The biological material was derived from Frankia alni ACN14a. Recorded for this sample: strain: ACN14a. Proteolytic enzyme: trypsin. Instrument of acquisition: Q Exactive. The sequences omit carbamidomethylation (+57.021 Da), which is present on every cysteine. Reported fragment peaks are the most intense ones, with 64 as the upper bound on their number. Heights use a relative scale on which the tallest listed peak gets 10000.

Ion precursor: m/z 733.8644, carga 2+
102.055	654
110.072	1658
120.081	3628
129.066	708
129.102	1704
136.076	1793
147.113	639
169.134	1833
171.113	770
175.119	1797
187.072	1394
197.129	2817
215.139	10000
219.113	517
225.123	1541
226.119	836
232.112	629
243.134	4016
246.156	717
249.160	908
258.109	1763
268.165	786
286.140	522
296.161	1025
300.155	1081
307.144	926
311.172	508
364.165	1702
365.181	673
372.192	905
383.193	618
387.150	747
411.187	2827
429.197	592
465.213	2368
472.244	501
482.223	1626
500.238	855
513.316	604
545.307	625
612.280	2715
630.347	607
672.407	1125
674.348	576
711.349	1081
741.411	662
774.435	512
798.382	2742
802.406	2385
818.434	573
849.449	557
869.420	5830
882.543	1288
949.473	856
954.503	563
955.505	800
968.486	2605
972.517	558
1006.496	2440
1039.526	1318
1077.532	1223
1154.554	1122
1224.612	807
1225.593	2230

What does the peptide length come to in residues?
It has 14 residues.

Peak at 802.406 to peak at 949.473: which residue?
Observed 147.067, residue mass 147.068, matched to phenylalanine (F).

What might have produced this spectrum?
#1 EIFAGFGAELGEAR (prob. 0.99)

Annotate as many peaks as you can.
215.139 → a2
243.134 → b2
120.081 → imm F
1006.496 → y10
802.406 → y8
175.119 → y1
258.109 → GAE internal
225.123 → b2-H2O
1077.532 → y11
300.155 → ELG internal
372.192 → b3-H2O
949.473 → y9
1224.612 → y12
246.156 → y2
102.055 → a1
545.307 → y5
429.197 → ELGE internal
674.348 → y6